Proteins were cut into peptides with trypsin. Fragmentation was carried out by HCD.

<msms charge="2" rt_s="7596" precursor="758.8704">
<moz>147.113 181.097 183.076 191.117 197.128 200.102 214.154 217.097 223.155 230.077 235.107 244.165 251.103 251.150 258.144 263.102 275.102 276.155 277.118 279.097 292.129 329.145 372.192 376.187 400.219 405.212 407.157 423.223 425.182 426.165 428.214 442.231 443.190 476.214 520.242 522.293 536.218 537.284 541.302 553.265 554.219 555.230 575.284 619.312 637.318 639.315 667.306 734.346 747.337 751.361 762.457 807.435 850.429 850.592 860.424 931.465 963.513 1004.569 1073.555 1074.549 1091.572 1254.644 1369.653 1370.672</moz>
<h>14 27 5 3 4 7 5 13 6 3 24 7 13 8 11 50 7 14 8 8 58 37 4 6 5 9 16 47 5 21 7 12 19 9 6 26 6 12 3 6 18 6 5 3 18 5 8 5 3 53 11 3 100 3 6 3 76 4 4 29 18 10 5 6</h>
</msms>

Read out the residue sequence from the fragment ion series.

For precursor m/z 758.8704 and charge 2+: neutral mass 1515.726 Da.

y ladder, starting at 19.018 for water plus a proton, read from the C-terminus:
y1 147.113: +128.095 = K
y2 276.155: +129.042 = E
y3 423.223: +147.068 = F
y4 522.293: +99.070 = V
y5 637.318: +115.025 = D
y6 751.361: +114.043 = N
y7 850.429: +99.068 = V
y8 963.513: +113.084 = L/I
y9 1091.572: +128.059 = Q
y10 1254.644: +163.072 = Y
y11 1369.653: +115.009 = D
Remainder from the last y ion to MH+: 147.08 = F

The b ions, taken from the N-terminus, build up from a proton (1.007):
b2 263.102: +262.095 = maybe D + F, or M + M; order not shown
b3 426.165: +163.063 = Y
b4 554.219: +128.054 = Q
b5 667.306: +113.087 = L/I

The matched peptide is FDYQIVNDVFEK, calculated mass 1515.725 Da. These steps cannot tell L from I.

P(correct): 99%
Marked peaks: y(1) 147.113, int(ND) 230.077, a(2) 235.107, int(DY-CO) 251.103, y(2)-H2O 258.144, b(2) 263.102, y(2) 276.155, int(FE) 277.118, int(DY) 279.097, int(YQ) 292.129, int(VND) 329.145, y(6)++ 376.187, y(3)-H2O 405.212, int(DYQ) 407.157, y(3) 423.223, b(3) 426.165, int(VNDV) 428.214, int(IVND) 442.231, int(NDVF) 476.214, int(DYQI) 520.242, y(4) 522.293, b(4)-H2O 536.218, y(9)-H2O++ 537.284, b(4) 554.219, y(5)-H2O 619.312, y(5) 637.318, a(5) 639.315, b(5) 667.306, y(6) 751.361, y(7) 850.429, y(8) 963.513, y(9)-H2O 1073.555, y(9)-NH3 1074.549, y(9) 1091.572, y(10) 1254.644, y(11) 1369.653